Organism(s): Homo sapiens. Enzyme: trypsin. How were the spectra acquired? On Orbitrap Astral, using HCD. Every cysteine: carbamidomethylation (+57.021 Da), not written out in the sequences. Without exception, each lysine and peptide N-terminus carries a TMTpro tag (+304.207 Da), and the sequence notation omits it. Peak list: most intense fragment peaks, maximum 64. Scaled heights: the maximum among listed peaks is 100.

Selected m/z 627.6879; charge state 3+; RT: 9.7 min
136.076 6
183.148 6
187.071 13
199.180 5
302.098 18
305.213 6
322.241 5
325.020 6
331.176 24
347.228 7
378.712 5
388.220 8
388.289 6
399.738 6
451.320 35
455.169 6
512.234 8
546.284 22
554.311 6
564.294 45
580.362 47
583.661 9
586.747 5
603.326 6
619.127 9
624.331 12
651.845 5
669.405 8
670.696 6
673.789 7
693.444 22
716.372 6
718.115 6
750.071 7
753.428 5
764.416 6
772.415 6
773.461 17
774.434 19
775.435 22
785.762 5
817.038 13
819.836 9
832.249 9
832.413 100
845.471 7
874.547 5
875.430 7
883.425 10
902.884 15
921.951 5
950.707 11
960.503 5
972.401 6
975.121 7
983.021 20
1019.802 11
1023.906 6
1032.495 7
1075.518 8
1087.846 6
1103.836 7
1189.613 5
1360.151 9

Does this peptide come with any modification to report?
No reportable modification.

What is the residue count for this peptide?
The peptide is 12 residues long.

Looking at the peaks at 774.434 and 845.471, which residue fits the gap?
Gap: 71.037 | Match: alanine (A) | Residue mass: 71.037

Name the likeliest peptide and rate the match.
DGSPIADDLLEK
Est. probability: 99%
Alternatives: none

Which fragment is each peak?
{"580.36": "y2", "564.29": "b3", "451.32": "y1", "546.28": "b3-H2O", "693.44": "y3", "774.43": "b5", "302.10": "internal ADD", "1075.52": "b8", "512.23": "internal PIADD", "845.47": "b6", "347.23": "y3^2+", "305.21": "whole tag", "554.31": "y7^2+", "960.50": "b7"}

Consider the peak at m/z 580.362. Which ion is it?
The signal at m/z 580.362 corresponds to y2, namely the last 2 residues (EK), charge 1+.

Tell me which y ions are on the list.
y1, y2, y3 and y7.

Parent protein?
Neurolysin, mitochondrial (NLN, Q9BYT8), residues 551 to 562.